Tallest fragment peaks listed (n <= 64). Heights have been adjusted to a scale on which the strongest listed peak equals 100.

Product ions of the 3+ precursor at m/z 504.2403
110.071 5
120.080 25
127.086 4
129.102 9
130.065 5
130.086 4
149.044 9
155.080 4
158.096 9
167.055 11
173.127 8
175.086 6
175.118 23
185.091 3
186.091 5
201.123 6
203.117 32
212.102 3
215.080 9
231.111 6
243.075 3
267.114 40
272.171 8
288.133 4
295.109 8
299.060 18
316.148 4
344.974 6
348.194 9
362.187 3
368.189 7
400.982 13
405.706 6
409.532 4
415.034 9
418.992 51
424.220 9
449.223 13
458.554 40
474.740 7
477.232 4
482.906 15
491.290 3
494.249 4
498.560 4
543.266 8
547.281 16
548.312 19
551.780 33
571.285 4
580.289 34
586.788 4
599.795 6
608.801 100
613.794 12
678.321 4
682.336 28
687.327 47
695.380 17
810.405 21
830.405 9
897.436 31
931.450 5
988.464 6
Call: M(+15.99)FGGPGTGSRPSSTR
ID confidence: almost certain, 99%
Modifications: oxidation on M1; Monoisotopic mass: 1509.6994 Da; Intensity explained: 47%; Bonds covered: 8 of 14; Protein: Vimentin (VIM, A0A8C0N8E3); Position in protein: 14-28; Precursor neutral mass: 1509.699 Da
What each peak is: y13++ = 608.801 | a2 = 267.114 | y12++ = 580.289 | y11++ = 551.780 | y14++ = 682.336 | immonium F = 120.080 | y1 = 175.118 | y5 = 547.281 | precursor-CH4SO+++ = 482.906 | y8-NH3 = 830.405 | y8++ = 424.220 | b2 = 295.109 | y11-NH3++ = 543.266 | y9++ = 474.740 | b2-CH4SO = 231.111 | y13-H2O++ = 599.795 | y10-NH3 = 988.464 | y9-NH3 = 931.450 | y12-H2O++ = 571.285 | b3-CH4SO = 288.133 | precursor-NH3+++ = 498.560 | y10-H2O++ = 494.249 | int(GP-CO) = 127.086 | int(GP) = 155.080 | int(GGP) = 212.102 | int(PS) = 185.091

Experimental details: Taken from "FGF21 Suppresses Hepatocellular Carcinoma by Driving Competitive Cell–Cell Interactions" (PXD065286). The sample was taken from Canis lupus familiaris. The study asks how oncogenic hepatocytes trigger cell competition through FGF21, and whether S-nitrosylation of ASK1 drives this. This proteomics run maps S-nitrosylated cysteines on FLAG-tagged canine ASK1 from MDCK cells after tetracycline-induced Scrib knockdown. The sample: strain: MDCK; material: cells; genotype: FLAG-tagged ASK1 stable expression with tetracycline-inducible Scrib shRNA; extract: biotin switch, anti-FLAG immunoprecipitation of ASK1, trypsin digest. Protein digestion was performed with trypsin. Note that the instrument was Q Exactive.